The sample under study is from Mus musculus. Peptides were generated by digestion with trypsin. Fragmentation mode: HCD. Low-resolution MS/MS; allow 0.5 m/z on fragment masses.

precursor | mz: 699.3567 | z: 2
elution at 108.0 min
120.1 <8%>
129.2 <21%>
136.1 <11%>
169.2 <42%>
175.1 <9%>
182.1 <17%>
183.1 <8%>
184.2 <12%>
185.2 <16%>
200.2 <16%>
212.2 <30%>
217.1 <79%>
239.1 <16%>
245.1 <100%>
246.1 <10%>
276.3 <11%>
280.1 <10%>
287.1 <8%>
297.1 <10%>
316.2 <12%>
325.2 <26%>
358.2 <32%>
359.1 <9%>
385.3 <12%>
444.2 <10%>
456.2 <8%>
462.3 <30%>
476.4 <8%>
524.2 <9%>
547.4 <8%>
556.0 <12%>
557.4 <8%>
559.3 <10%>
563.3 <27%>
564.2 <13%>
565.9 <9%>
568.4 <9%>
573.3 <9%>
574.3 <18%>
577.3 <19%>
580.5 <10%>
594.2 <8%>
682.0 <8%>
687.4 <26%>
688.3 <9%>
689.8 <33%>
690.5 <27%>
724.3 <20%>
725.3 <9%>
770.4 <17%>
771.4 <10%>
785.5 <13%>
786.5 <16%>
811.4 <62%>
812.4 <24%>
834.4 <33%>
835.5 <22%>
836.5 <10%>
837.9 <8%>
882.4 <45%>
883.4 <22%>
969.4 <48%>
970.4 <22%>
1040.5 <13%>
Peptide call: LMLASASFDSTVR, 50%; IMLASASFDSTVR, 50%
I/L variants: identical fragment masses.
Precursor neutral mass: 1396.699 Da
Peak identities for the leading candidate:
245.1,b(2)
217.1,a(2)
811.4,y(7)
969.4,y(9)
882.4,y(8)
358.2,b(3)
462.3,y(4)
812.4,y(7)+i
970.4,y(9)+i
883.4,y(8)+i
724.3,y(6)
577.3,y(5) or y(11)²⁺
1040.5,y(10)
444.2,y(4)-H2O
559.3,y(5)-H2O or a(6)
175.1,y(1)
359.1,b(3)+i
725.3,y(6)+i
120.1,Imm-F